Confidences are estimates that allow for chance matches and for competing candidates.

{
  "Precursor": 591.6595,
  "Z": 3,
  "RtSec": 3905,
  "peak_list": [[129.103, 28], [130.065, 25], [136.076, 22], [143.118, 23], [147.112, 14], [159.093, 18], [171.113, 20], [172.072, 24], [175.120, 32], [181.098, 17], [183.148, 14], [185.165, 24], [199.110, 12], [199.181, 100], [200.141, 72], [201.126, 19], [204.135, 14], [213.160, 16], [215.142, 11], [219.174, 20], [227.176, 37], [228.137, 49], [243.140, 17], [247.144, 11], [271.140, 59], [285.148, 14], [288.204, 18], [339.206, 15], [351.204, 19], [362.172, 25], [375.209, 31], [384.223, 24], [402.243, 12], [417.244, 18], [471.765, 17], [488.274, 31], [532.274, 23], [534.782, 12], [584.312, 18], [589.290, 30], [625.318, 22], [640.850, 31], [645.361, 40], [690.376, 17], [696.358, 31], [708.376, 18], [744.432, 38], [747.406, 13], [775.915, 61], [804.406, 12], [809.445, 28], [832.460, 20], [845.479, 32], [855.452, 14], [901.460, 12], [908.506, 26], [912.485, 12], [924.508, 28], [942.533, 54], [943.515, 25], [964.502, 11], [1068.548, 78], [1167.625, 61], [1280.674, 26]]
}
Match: (cam)-AVFVDLEPTVIDEIR
Certainty: moderate, 70%
Alternatives: none of these [very low, 30%]
Interpreted peaks: a2 (200.141) | y10-NH3 (1167.625) | y8 (942.533) | b2 (228.137) | y5 (645.361) | y6 (744.432) | y7 (845.479) | y1 (175.120) | b3 (375.209) | b5 (589.290) | y8-H2O (924.508) | int(FVD) (362.172) | y4 (532.274) | y10-NH3++ (584.312) | y3 (417.244) | y2 (288.204) | y8++ (471.765)

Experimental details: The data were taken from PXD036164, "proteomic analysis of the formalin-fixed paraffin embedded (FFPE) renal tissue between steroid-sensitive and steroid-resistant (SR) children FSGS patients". In terms of species, the sample is from Homo sapiens. Recorded for this sample: material: kidney biopsy, formalin-fixed paraffin-embedded; clinical group: focal segmental glomerulosclerosis (children). Enzyme used for proteolysis: trypsin. For these measurements the instrument was Q Exactive HF and fragmentation was done by HCD.